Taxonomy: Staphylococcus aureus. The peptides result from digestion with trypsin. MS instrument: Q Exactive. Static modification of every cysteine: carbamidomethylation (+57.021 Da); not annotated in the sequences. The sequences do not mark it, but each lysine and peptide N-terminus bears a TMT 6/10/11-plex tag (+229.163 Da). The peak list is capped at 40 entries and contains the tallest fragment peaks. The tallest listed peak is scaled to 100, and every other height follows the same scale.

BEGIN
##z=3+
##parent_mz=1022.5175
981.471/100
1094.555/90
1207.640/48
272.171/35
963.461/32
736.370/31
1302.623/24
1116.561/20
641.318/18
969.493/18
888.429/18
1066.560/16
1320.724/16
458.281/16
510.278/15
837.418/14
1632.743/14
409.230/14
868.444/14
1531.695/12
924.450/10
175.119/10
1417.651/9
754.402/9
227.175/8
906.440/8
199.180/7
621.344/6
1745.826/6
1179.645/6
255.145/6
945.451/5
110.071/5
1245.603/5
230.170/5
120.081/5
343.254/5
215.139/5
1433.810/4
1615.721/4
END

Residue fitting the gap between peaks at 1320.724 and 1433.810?
gap=113.086; residue=leucine or isoleucine (L/I); residue mass=113.084

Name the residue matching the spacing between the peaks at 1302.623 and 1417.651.
The interval measures 115.028 and matches aspartate (D), residue mass 115.027.

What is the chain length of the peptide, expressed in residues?
25 residues.

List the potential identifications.
1. LDYDTSGLLLLTNDGEFTNLMTHPR, high, 99%

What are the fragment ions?
- b7, 981.471
- b8, 1094.555
- b9, 1207.640
- y2, 272.171
- b7-H2O, 963.461
- b4, 736.370
- y11, 1302.623
- y9, 1116.561
- y5, 641.318
- y8, 969.493
- a8, 1066.560
- b10, 1320.724
- b2, 458.281
- y4, 510.278
- b5, 837.418
- y14, 1632.743
- y3, 409.230
- y7, 868.444
- y13, 1531.695
- b6, 924.450
- y1, 175.119
- y12, 1417.651
- y6, 754.402
- int(LL), 227.175
- b6-H2O, 906.440
- int(LL-CO), 199.180
- b3, 621.344
- y15, 1745.826
- a9, 1179.645
- y2-NH3, 255.145
- Imm-H, 110.071
- y10, 1245.603
- cleaved tag, 230.170
- Imm-F, 120.081
- b1, 343.254
- int(LT), 215.139
- b11, 1433.810
- y14-NH3, 1615.721

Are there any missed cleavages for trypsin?
None.